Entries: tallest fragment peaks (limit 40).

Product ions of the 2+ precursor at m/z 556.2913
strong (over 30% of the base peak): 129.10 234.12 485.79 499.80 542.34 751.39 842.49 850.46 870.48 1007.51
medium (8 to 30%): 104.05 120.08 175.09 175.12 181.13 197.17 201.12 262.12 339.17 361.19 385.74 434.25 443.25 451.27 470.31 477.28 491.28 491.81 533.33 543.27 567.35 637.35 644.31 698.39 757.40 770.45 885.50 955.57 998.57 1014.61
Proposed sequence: NFVNWYLR
Assignment confidence: confident
Intensity explained: 35%; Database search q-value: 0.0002; Protein: Dolichyl-phosphate-mannose-protein mannosyltransferase (C3Y92_14515, A0A4P6HQE0); Location: 460-467; Neutral mass: 1110.568 Da; Order not shown by the fragments: N1-F2, Y6-L7
Assigned peaks: y_1 = 175.12, y_3 = 451.27, y_4 = 637.35, y_5 = 751.39, y_6 = 850.46, b_2 = 262.12, b_3 = 361.19, a_2 = 234.12, imm. F = 120.08

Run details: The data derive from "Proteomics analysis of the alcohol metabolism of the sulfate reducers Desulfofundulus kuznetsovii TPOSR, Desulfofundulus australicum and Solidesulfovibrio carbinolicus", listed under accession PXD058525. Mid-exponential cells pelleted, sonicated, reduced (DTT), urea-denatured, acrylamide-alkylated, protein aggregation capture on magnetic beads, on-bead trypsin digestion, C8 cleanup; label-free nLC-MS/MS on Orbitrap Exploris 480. Sample details: material: cells; genotype: wild type; treatment: electron donor: ethanol; dose: 20 mM; medium: sulfate basal medium with cobalt and vitamin B12; time: mid-exponential phase. Digest: trypsin. Instrument = Orbitrap Exploris 480; fragmentation = HCD.